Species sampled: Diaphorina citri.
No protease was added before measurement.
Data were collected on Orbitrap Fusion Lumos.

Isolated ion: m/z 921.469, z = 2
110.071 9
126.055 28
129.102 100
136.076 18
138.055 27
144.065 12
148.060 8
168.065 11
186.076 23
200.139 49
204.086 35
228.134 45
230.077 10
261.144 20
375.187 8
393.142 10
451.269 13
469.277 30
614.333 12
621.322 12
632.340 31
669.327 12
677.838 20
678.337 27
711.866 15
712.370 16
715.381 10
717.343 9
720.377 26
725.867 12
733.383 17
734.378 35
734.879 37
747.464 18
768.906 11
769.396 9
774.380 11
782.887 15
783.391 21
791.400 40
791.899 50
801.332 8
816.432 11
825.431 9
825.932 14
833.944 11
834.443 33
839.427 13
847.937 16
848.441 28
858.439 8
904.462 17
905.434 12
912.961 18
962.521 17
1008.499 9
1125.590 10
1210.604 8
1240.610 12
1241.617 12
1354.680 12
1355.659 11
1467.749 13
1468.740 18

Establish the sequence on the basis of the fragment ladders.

The neutral mass of the precursor (m/z 921.469, 2+) is 1840.923 Da.

y ladder as read from the C-terminus, with water plus a proton (19.018) as the base:
y1 148.060: +129.042 = E
y2 261.144: +113.084 = L/I
y3 375.187: +114.043 = N
y? 717.343: +342.156 = an unresolved gap
y? 1008.499: +291.156 = a gap that fits K + Y (order open)
y? 1210.604: +202.105 = perhaps T + T
Subtracting the last y ion from MH+: 631.33 = an unresolved gap

The b ladder begins at 1.007 (a proton) and is read from the N-terminus:
b? 469.277: +468.270 = an unresolved gap
b? 632.340: +163.063 = Y
b? 733.383: +101.043 = T
b? 834.443: +101.060 = T
b? 962.521: +128.078 = K
b? 1125.590: +163.069 = Y
b? 1240.610: +115.020 = D
b? 1467.749: +227.139 = a gap that fits A + R, or L/I + N, or Q + V (order open)
From the final b ion to the full peptide (MH+, water subtracted): 356.17 = an unresolved gap

Result: <gap 468.270>YTTKYD<gap 227.139>NLE, incomplete where a mass is shown. L stands for leucine or isoleucine, which have the same mass.

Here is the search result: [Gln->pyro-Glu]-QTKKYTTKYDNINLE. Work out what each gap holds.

Gap 468.270 -> [Gln->pyro-Glu]-QTKK (468.270)
Gap 227.139 -> NI (227.127)
Whole peptide: calculated 1840.921 Da, measured 1840.923.

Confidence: 0.99
Peak assignments:
136.076  imm Y
148.060  y_1
200.139  internal NI-CO
228.134  internal NI
230.077  internal DN
261.144  y_2
375.187  y_3
393.142  internal YDN
451.269  b_4-H2O
469.277  b_4
614.333  b_5-H2O
632.340  b_5
669.327  b_11-NH3²⁺
677.838  b_11²⁺
678.337  y_11-H2O²⁺
715.381  b_6-H2O
717.343  y_6
725.867  b_12-NH3²⁺
733.383  b_6
734.378  b_12²⁺
734.879  b_12²⁺ 13C
782.887  b_13-NH3²⁺
783.391  b_13-NH3²⁺ 13C
791.400  b_13²⁺
791.899  b_13²⁺ 13C
816.432  b_7-H2O
834.443  b_7
839.427  b_14-NH3²⁺
847.937  b_14²⁺
848.441  b_14²⁺ 13C
912.961  precursor-NH3²⁺
962.521  b_8
1008.499  y_8
1125.590  b_9
1210.604  y_10
1240.610  b_10
1241.617  b_10 13C
1354.680  b_11
1355.659  y_11-H2O
1467.749  b_12
1468.740  b_12 13C